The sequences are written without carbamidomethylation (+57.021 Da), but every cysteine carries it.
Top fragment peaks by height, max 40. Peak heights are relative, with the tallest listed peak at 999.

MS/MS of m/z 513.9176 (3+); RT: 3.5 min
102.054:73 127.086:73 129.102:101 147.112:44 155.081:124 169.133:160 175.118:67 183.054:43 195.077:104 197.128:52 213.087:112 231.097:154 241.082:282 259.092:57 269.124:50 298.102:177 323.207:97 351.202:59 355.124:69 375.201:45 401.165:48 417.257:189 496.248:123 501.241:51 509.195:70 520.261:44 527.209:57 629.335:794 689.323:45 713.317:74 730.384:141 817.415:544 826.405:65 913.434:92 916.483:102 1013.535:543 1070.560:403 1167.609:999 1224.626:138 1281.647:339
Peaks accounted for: y(1) +K (147.112), y(3) +NR (417.257), y(5) +PD (629.335), y(6) +T (730.384), y(7) +S (817.415), y(8) +V (916.483), y(9) +P (1013.535), y(10) +G (1070.560), y(11) +P (1167.609), y(12) +G (1224.626), y(13) +G (1281.647), b(2) +EE (259.092), b(6) (527.209), y(1)-H2O (129.102), b(2)-H2O (241.082), b(3)-H2O (298.102), b(4)-H2O (355.124), b(6)-H2O (509.195), a(1) (102.054), a(2) (231.097), int. GP-CO (127.086), int. GP (155.081), int. PV-CO (169.133), int. PV (197.128), int. PD (213.087), int. GGPG (269.124), int. PGPV (351.202), int. STPD (401.165)
Call: EEGGPGPVSTPDNRK - confident, 99%
Elemental formula: C63H102N20O25; Calculated monoisotopic mass: 1538.7325 Da; Backbone bonds with an ion: 11 of 14; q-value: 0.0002; Observed mass: 1538.731 Da; Residues the ladder does not order: P11-D12, N13-R14

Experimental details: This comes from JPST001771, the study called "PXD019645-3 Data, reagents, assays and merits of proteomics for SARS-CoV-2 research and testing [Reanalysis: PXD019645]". The digestion used trypsin. Instrument = Orbitrap Fusion Lumos.